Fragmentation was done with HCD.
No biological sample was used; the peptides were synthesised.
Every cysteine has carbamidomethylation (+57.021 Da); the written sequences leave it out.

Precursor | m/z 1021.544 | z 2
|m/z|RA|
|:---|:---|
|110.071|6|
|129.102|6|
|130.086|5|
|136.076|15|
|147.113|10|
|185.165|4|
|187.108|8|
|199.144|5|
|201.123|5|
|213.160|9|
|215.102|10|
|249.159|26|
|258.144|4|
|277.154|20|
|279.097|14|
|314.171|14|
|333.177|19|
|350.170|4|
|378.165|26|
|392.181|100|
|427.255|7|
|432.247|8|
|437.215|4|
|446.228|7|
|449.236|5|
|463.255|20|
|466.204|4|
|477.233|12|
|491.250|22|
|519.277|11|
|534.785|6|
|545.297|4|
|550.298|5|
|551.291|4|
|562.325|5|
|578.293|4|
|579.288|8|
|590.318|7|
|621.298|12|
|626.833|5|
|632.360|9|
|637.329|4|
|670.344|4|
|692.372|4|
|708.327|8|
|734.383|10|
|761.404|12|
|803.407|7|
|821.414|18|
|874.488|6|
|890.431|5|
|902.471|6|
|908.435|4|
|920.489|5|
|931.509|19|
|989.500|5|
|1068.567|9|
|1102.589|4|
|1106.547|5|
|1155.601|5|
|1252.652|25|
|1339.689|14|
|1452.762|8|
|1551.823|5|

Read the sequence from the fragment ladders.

Precursor m/z 1021.544, charge 2+, neutral mass 2041.073 Da.

Here is the y series, read from the C-terminus and starting from water plus a proton (19.018):
y1 147.113: +128.095 = K
y ion 333.177: +186.064 = maybe W, or A + D, or E + G; order not shown
y ion 432.247: +99.070 = V
y ion 519.277: +87.030 = S
y ion 632.360: +113.083 = L/I
y ion 761.404: +129.044 = E
y ion 874.488: +113.084 = L/I
y ion 931.509: +57.021 = G
y ion 1068.567: +137.058 = H
y ion 1155.601: +87.034 = S
y ion 1252.652: +97.051 = P
y ion 1339.689: +87.037 = S
y ion 1452.762: +113.073 = L/I
From the last y ion to the whole peptide (MH+): 589.32 = unidentified residues

b series, N-terminal residue first, counted from a proton (1.007):
b2 277.154: +276.147 = maybe L/I + Y; order not shown
b3 392.181: +115.027 = D
b4 491.250: +99.069 = V
b5 590.318: +99.068 = V

Putting the steps together: <gap 276.147>DVVLSPSHGLELSV<gap 186.064>K. This is not a full sequence. Each L may be isoleucine.

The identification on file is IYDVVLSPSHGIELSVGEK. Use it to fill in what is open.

IY accounts for the 276.147 gap (calc. 276.147).
GE accounts for the 186.064 gap (calc. 186.064).
Total: 2041.073 Da calculated, 2041.073 Da from the precursor.

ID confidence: 0.99
Annotation: 147.113 [y1], 333.177 [y3], 432.247 [y4], 519.277 [y5], 632.360 [y6], 761.404 [y7], 874.488 [y8], 931.509 [y9], 1068.567 [y10], 534.785 [y10(2+)], 1155.601 [y11], 1252.652 [y12], 626.833 [y12(2+)], 1339.689 [y13], 670.344 [y13(2+)], 1452.762 [y14], 277.154 [b2], 392.181 [b3], 491.250 [b4], 590.318 [b5], 129.102 [y1-H2O], 130.086 [y1-NH3], 258.144 [y2-H2O], 249.159 [a2], 463.255 [a4], 562.325 [a5], 185.165 [int. VL-CO], 187.108 [int. SV], 199.144 [int. VV], 201.123 [int. LS], 213.160 [int. VL], 215.102 [int. DV], 279.097 [int. YD], 314.171 [int. DVV], 378.165 [int. YDV], 427.255 [int. DVVL], 437.215 [int. HGIE], 477.233 [int. YDVV], 621.298 [int. PSHGIE], 110.071 [H immonium], 136.076 [Y immonium]